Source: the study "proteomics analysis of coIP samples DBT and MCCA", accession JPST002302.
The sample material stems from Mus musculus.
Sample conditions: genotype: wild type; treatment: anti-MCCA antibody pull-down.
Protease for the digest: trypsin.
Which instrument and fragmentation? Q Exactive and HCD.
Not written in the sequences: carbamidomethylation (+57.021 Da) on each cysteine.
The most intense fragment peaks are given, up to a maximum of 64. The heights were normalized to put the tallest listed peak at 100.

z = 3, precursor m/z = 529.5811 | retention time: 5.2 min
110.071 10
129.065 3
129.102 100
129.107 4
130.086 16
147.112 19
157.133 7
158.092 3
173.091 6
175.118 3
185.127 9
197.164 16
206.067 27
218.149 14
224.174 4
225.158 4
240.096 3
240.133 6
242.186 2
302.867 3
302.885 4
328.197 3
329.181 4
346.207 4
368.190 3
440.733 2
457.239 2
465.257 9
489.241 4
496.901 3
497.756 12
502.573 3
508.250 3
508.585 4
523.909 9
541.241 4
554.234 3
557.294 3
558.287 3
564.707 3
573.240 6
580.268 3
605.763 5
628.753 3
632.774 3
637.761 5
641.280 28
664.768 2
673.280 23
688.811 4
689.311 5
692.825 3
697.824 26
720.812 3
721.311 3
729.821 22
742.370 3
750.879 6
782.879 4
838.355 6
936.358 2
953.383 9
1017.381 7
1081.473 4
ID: KLAEKDEEM(ox)EQAK with a sodium ion in place of a proton (+21.982 Da); the site is not settled
Match confidence: 0.90
Marked peaks:
- y1-H2O, 129.102
- y11-CH4SO++, 641.280
- y12-CH4SO++, 697.824
- y11++, 673.280
- y12++, 729.821
- y1, 147.112
- y1-NH3, 130.086
- y2, 218.149
- precursor-NH3+++, 523.909
- y8-CH4SO, 953.383
- y8, 1017.381
- y9++, 573.240
- y7-CH4SO, 838.355
- y10-CH4SO++, 605.763
- y10++, 637.761
- y9-CH4SO, 1081.473
- y9-CH4SO++, 541.241
- b2-H2O, 224.174
- y3, 346.207
- y3-NH3, 329.181
- b2-NH3, 225.158
- precursor-CH4SO+++ M+1, 508.585
- y3-H2O, 328.197
- y10-H2O++, 628.753
- precursor-CH4SO+++, 508.250
- y12-NH3++, 721.311
- b12++, 720.812
- y5-CH4SO, 558.287
- y4-H2O, 457.239
- y11-NH3++, 664.768
- b2, 242.186